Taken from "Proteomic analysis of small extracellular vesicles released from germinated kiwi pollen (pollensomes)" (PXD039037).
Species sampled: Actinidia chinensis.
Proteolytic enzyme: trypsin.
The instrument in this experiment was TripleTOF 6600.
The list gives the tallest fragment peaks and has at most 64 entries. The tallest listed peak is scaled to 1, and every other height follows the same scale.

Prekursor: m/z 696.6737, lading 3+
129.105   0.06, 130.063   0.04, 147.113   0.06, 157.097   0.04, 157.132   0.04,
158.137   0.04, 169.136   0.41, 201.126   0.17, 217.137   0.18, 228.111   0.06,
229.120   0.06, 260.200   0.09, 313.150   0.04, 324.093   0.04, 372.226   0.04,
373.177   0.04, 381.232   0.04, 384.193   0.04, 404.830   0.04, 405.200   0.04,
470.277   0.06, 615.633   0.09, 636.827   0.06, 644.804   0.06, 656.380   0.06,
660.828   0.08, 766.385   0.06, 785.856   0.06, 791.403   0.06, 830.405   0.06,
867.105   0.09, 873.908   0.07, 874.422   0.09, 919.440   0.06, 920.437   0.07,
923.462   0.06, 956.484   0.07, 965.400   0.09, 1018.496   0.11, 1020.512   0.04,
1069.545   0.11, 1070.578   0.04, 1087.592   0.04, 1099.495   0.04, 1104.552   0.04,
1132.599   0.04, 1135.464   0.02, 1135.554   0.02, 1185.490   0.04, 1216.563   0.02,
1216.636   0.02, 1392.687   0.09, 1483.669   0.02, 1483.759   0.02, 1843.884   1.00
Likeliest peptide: LMPSQADEEAHQLSYLQK - probable
Molecular formula: C90H142N24O31S | Precursor error: -0.0 ppm | Intensity explained: 31% | Cleavages seen: 5 of 17 | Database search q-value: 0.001 | From protein: TBCC domain-containing protein 1 (CEY00_Acc13128, A0A2R6QV55) | Position in protein: 159-176 | Species: Actinidia chinensis
Annotated peaks: 147.113 y1 | 217.137 a2 | 313.150 internal PSQ | 830.405 y14++ | 1087.592 y9 | 1216.636 y10 | 1843.884 y16